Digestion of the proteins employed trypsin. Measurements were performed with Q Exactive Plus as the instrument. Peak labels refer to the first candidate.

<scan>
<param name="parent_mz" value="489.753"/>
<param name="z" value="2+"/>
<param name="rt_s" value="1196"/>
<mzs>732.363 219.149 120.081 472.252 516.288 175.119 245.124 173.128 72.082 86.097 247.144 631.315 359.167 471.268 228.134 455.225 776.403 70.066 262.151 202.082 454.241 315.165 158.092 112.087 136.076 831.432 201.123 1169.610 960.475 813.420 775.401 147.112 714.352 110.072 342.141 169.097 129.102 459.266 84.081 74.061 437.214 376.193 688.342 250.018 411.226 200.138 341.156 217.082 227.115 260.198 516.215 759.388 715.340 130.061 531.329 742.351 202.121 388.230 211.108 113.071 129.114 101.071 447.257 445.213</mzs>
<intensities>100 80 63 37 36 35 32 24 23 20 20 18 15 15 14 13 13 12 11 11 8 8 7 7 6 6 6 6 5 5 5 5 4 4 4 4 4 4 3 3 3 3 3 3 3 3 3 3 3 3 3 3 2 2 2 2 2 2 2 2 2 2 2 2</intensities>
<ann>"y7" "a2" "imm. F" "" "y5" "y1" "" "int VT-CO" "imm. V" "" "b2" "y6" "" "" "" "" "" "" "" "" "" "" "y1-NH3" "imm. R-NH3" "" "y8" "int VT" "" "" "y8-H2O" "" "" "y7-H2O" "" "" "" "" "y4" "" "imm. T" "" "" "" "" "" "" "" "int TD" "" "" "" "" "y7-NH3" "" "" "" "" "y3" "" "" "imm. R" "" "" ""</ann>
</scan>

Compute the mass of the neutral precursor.
A neutral mass of 977.491 Da follows from (m/z − 1.00728) × 2.

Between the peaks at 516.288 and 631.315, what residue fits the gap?
Taking the difference yields 115.027, in agreement with aspartate (D), residue mass 115.027.

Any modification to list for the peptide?
No, none to report.

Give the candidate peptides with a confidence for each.
- FVTDGANVR, probability 99%